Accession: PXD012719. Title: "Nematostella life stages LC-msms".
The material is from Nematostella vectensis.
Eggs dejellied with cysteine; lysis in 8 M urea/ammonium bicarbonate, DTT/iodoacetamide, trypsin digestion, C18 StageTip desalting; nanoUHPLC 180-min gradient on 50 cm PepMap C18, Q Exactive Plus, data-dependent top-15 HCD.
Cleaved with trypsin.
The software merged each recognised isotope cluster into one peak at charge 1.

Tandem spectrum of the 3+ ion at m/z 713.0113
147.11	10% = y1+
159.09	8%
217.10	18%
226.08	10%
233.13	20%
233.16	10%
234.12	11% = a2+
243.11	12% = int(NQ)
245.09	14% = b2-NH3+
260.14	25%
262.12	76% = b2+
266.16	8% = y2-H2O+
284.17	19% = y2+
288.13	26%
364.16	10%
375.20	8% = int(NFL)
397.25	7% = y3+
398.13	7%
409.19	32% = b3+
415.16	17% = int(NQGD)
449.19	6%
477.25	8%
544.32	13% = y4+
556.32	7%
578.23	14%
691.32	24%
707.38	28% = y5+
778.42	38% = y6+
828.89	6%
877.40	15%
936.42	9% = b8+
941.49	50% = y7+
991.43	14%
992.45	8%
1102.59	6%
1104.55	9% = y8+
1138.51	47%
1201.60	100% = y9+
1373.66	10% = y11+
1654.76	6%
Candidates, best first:
1. FNFLNQGDPYYAYFLHK | 99%
Modifications: none | Chemical formula: C105H137N23O26 | Intensity explained: 62% | Source protein: Splicing factor 3A subunit 1 (NEMVEDRAFT_v1g233857, A7RES3) | Protein's organism: Nematostella vectensis